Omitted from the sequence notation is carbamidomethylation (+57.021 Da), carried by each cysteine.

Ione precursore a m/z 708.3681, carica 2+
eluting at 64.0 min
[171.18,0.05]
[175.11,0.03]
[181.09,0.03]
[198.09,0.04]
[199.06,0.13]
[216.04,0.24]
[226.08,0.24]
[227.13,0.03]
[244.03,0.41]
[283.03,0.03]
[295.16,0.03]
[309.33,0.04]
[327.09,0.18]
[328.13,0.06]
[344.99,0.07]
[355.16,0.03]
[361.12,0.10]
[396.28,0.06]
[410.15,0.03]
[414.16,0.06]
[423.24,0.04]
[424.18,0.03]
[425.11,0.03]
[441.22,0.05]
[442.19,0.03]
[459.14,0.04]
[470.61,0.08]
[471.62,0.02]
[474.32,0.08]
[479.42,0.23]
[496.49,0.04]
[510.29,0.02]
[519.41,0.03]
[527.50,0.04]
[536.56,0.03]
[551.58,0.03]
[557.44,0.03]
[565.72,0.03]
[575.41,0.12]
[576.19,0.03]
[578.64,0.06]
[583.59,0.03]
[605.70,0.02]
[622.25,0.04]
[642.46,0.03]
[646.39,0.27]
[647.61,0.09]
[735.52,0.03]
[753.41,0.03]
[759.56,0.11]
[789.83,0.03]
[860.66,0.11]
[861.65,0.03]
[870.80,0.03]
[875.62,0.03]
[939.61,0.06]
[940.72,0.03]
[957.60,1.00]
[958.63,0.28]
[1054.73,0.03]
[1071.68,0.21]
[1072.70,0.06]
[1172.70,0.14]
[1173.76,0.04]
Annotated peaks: y1 +R = 175.11, y2 +W = 361.12, y3 +I = 474.32, y4 +T = 575.41, y5 +A = 646.39, y6 +L = 759.56, y7 +T = 860.66, y8 +P = 957.60, y8^2 = 479.42, y9 +N = 1071.68, y10 +T = 1172.70, b2 +NE = 244.03, b4 +TN = 459.14, y4-H2O = 557.44, y8-H2O = 939.61, b2-H2O = 226.08, b3-H2O = 327.09, b4-H2O = 441.22, b7-NH3 = 753.41, a2 = 216.04, y7 isotope = 861.65, y8-H2O isotope = 940.72, y8 isotope = 958.63, y9 isotope = 1072.70, y10 isotope = 1173.76
Rank 1: NETNPTLATIWR
Assignment confidence: 99%
Other contenders: none
Elemental formula: C62H98N18O20; Calculated monoisotopic mass: 1414.7205 Da; Intensity explained: 72%; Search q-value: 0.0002; Source protein: Helix-turn-helix transcriptional regulator (BK022_13645, A0A1S1P4R0); Position in protein: 62-73; Organism: Methylorubrum extorquens

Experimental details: Sample source (organism): Methylorubrum extorquens PA1. Experimental condition: strain: PA1; material: bacterial cells. Cleaved with trypsin. Acquisition details: instrument Orbitrap Fusion, fragmentation HCD. Fragment tolerance: 0.5 m/z.